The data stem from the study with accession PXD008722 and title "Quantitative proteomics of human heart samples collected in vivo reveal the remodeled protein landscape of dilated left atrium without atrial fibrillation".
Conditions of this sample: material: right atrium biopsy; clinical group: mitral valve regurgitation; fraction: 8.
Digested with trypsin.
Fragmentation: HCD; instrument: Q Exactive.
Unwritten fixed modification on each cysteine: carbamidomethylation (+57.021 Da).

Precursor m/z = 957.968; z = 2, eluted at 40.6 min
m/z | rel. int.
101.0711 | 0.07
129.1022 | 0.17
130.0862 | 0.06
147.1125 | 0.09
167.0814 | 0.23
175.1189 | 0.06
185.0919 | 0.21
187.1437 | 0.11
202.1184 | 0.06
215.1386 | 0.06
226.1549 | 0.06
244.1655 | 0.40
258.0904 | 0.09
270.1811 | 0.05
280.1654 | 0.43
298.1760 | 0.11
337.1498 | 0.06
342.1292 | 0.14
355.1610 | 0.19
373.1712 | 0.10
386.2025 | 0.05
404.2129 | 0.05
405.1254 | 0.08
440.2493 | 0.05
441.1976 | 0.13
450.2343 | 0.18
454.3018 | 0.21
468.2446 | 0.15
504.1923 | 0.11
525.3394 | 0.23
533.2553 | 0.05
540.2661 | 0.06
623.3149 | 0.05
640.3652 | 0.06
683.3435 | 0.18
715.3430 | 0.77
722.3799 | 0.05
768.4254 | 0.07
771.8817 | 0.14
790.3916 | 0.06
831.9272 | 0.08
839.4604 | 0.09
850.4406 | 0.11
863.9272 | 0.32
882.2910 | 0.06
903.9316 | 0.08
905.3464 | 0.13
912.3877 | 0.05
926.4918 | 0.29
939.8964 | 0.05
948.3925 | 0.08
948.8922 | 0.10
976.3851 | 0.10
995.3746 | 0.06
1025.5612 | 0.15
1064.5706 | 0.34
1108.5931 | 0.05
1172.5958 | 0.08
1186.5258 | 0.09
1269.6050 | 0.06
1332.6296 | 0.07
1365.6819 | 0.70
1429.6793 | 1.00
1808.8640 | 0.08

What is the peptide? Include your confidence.
- STPSLPCM[Oxidation]VSAQDAPLPK	99%

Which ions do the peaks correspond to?
147.1125 [y1], 244.1655 [y2], 454.3018 [y4], 525.3394 [y5], 640.3652 [y6], 768.4254 [y7], 839.4604 [y8], 926.4918 [y9], 1025.5612 [y10], 1172.5958 [y11], 1332.6296 [y12], 1429.6793 [y13], 715.3430 [y13(2+)], 771.8817 [y14(2+)], 863.9272 [y16(2+)], 373.1712 [b4], 129.1022 [y1-18], 130.0862 [y1-17], 226.1549 [y2-18], 1108.5931 [y11-64], 1365.6819 [y13-64], 683.3435 [y13-64(2+)], 831.9272 [y16-64(2+)], 355.1610 [b4-18], 468.2446 [b5-18], 167.0814 [internal PS-18], 185.0919 [internal PS], 258.0904 [internal PC], 280.1654 [internal PSL-18], 298.1760 [internal PSL], 386.2025 [internal VSAQ], 405.1254 [internal PCM[Oxidation]], 504.1923 [internal PCM[Oxidation]V], 101.0711 [immonium Q]

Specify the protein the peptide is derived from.
A-kinase anchor protein 13 (AKAP13, Q12802), residues 1226 to 1243.